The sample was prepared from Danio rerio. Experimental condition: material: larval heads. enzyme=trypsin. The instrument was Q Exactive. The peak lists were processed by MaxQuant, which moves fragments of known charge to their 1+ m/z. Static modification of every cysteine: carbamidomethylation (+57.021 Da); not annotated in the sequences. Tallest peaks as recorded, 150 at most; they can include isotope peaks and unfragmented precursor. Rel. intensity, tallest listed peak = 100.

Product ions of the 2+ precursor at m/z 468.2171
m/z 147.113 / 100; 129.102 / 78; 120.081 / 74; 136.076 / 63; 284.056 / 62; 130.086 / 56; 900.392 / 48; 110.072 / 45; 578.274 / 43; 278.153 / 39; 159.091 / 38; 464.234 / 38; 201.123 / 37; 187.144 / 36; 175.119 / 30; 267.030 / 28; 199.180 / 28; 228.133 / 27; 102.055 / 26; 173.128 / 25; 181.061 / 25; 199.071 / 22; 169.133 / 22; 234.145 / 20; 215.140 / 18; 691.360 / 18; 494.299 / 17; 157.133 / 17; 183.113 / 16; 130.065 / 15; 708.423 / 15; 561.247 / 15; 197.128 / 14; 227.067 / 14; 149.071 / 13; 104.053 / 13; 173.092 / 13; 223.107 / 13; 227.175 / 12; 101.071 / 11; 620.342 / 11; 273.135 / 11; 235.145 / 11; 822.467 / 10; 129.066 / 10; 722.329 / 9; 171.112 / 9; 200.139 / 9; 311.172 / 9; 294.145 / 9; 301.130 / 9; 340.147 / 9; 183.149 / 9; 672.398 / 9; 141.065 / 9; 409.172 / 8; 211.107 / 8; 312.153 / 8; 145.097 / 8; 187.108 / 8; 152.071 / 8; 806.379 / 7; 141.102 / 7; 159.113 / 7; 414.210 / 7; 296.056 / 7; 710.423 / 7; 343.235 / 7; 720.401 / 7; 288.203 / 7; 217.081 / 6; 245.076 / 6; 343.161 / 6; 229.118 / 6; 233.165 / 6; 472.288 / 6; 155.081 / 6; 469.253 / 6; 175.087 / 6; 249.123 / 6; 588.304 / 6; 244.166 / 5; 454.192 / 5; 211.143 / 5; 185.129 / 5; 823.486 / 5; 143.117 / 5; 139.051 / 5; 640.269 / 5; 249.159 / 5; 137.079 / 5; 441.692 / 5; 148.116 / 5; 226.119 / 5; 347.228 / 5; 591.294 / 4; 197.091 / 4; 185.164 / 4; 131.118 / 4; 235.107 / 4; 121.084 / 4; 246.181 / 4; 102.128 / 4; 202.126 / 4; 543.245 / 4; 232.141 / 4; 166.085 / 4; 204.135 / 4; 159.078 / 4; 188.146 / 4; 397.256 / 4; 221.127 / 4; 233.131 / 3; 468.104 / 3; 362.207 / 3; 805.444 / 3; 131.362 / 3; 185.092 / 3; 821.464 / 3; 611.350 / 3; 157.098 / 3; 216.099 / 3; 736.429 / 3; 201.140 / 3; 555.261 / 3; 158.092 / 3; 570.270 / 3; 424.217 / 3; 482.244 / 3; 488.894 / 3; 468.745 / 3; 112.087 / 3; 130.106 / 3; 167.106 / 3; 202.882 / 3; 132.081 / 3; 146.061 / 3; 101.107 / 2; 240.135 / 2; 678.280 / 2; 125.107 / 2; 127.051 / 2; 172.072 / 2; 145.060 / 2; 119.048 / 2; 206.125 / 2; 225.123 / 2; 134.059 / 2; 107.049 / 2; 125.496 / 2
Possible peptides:
#1 EDLNWMK - 99%
Mods: none
Protein: Nebulin isoform X1 (neb, A0AC58GGB3)
Taxon: Danio rerio
Order not fixed by the main ion series: none
Assignments:
y1: 147.113
y1-H2O: 129.102
y1-NH3: 130.086
y4: 578.274
y2: 278.153
immonium W: 159.091
y3: 464.234
a1: 102.055
y5: 691.360
y4-NH3: 561.247
b2-H2O: 227.067
immonium M: 104.053
b3-H2O: 340.147
y6: 806.379
int LNW: 414.210
a2: 217.081
b2: 245.076
int DLN: 343.161
b4-H2O: 454.192
b5-H2O: 640.269
y1 iso1: 148.116
y1-H2O iso1: 130.106
immonium K: 101.107